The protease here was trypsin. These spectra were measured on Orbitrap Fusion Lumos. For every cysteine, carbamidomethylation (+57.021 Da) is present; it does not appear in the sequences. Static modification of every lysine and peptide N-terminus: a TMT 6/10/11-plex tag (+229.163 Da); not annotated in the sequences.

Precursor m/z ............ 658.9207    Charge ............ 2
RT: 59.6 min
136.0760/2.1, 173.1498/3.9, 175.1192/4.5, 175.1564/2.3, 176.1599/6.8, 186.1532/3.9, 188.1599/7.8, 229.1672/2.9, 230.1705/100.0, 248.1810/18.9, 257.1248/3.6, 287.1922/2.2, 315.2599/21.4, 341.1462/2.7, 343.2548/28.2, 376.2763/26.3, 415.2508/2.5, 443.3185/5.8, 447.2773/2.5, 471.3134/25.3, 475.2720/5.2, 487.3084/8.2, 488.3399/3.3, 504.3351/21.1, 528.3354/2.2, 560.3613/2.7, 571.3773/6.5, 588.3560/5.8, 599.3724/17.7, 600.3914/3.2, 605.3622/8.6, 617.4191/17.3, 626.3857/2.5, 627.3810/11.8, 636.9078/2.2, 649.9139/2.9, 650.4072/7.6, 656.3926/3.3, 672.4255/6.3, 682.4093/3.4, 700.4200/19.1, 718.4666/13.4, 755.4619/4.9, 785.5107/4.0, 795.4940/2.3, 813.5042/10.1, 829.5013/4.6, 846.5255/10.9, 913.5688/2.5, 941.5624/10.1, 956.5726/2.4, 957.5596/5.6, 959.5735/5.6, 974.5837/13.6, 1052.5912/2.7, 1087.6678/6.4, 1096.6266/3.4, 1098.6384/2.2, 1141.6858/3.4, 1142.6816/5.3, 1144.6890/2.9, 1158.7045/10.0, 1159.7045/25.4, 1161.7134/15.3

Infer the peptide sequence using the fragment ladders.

Precursor (2+) at m/z 658.9207: neutral mass 1315.827 Da.

y ladder from the C-terminus, baseline water + proton = 19.018:
y1 376.2763: +357.2585 = K(+229.16)
y2 504.3351: +128.0588 = Q
y3 617.4191: +113.0840 = L/I
y4 718.4666: +101.0475 = T
y5 846.5255: +128.0589 = Q
y6 974.5837: +128.0582 = Q
Beyond the last y ion, up to the whole peptide (MH+): 342.25 = L/I with the terminal +229.16

b-ion ladder, read starting at the N-terminus, from a single proton (1.007):
b1 343.2548: +342.2475 = L/I with the terminal +229.16
b2 471.3134: +128.0586 = Q
b3 599.3724: +128.0590 = Q
b4 700.4200: +101.0476 = T
b5 813.5042: +113.0842 = L/I
b6 941.5624: +128.0582 = Q
Going from the last b ion to the whole peptide (MH+ minus water): 357.26 = K(+229.16)

Result: LQQTLQK, 1315.823 Da (calculated). Telling L from I takes more than these masses.

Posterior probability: 0.99
Fragment annotation:
230.1705 → cleaved tag
257.1248 → int(QQ)
315.2599 → a1
343.2548 → b1
376.2763 → y1
415.2508 → y5-NH3 2+
443.3185 → a2
471.3134 → b2
487.3084 → y2-NH3
504.3351 → y2
571.3773 → a3
599.3724 → b3
600.3914 → y3-NH3
617.4191 → y3
649.9139 → precursor-H2O 2+
650.4072 → precursor-NH3 2+
672.4255 → a4
682.4093 → b4-H2O
700.4200 → b4
718.4666 → y4
785.5107 → a5
795.4940 → b5-H2O
813.5042 → b5
829.5013 → y5-NH3
846.5255 → y5
913.5688 → a6
941.5624 → b6
956.5726 → y6-H2O
957.5596 → y6-NH3
974.5837 → y6